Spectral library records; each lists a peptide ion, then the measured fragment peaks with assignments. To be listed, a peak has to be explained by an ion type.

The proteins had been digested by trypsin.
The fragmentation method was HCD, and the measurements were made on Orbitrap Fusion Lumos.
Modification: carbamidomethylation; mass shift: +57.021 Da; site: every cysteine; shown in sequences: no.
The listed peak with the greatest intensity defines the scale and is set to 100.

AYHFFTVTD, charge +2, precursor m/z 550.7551
110.071|43 = imm H
120.080|66 = imm F
134.045|21 = y1
136.075|92 = imm Y
207.113|30 = a2
217.082|40 = y2-H2O
235.092|100 = y2
235.105|21 = b2
372.166|45 = b3
519.234|27 = b4
749.339|56 = b6-H2O
767.349|37 = b6
848.409|29 = b7-H2O
Confidence: 0.99